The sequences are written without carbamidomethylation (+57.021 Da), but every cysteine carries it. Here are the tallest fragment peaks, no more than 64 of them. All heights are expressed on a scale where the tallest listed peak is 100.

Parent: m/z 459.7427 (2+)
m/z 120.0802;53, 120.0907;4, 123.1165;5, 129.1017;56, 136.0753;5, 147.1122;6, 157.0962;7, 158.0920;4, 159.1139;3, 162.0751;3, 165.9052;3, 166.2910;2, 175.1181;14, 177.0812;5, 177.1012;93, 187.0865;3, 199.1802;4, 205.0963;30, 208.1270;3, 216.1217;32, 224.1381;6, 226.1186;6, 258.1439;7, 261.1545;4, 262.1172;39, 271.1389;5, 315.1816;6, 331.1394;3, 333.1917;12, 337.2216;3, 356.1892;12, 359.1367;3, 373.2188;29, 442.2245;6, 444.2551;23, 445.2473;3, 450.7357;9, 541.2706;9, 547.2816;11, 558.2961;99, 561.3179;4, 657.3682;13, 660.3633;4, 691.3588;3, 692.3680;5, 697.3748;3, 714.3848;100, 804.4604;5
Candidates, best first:
  GFGVNAPTR, almost certain, 99%
Formula: C40H63N13O12; Theoretical neutral mass: 917.4719 Da; Error: -1.2 ppm; Matched intensity: 78%; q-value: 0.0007; Protein: Mitochondrial-processing peptidase subunit beta (mppb-1, Q23295); Protein positions: 298-306; Taxon: Caenorhabditis elegans; Observed mass: 917.471 Da
Fragment annotation: y1+ = 175.1181 | y3+ = 373.2188 | y4+ = 444.2551 | y5+ = 558.2961 | y6+ = 657.3682 | y7+ = 714.3848 | b2+ = 205.0963 | b3+ = 262.1172 | y1-NH3+ = 158.0920 | y3-NH3+ = 356.1892 | y5-NH3+ = 541.2706 | y5-NH3++ = 271.1389 | b2-H2O+ = 187.0865 | a2+ = 177.1012 | prec-H2O++ = 450.7357 | internal-GV-CO = 129.1017 | internal-GV = 157.0962 | Imm-F = 120.0802

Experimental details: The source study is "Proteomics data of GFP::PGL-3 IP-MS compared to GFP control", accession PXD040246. Taxon: Caenorhabditis elegans. Conditions of this sample: material: embryos; treatment: heat stress (26 °C); extract: GFP-Trap immunoprecipitation. Enzyme: trypsin. Setup: Orbitrap Exploris 480, HCD.